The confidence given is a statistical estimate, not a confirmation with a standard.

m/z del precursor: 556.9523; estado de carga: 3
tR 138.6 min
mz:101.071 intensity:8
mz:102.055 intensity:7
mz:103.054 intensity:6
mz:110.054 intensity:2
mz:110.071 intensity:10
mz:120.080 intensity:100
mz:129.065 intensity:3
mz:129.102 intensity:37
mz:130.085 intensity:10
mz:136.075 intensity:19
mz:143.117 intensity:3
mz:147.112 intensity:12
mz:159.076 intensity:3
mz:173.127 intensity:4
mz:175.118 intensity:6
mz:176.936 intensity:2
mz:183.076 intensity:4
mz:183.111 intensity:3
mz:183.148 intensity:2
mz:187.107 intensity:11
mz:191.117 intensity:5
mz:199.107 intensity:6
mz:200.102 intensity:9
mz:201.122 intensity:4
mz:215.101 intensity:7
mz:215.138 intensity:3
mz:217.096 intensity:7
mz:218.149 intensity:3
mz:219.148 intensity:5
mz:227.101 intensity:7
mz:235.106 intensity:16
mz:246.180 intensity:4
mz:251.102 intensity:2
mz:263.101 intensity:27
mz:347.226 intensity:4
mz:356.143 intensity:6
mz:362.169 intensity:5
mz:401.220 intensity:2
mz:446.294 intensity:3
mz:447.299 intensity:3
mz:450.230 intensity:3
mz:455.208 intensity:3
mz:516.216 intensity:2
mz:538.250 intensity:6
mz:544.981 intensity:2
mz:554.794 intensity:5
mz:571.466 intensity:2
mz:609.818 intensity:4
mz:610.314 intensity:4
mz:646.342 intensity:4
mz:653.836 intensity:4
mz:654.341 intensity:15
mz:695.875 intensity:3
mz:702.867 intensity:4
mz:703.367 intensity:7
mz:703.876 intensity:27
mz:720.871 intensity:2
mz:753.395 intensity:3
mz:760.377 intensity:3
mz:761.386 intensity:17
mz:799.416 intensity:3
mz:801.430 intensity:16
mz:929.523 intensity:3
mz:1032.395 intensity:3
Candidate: not identified
Precursor neutral mass: 1667.835 Da

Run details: Species: Brugia malayi. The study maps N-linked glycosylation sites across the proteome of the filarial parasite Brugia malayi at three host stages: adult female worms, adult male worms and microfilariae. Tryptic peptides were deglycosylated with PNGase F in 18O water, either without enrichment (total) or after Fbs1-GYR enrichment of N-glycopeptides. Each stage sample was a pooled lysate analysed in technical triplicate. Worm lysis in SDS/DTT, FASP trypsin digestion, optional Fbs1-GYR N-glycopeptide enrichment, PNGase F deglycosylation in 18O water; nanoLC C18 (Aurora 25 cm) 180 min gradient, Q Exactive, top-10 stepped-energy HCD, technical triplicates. Sample conditions: material: whole worms; time: adult male; treatment: PNGase F deglycosylation in 18O water; extract: total tryptic peptides (no enrichment). Enzyme: trypsin. Which instrument? Q Exactive.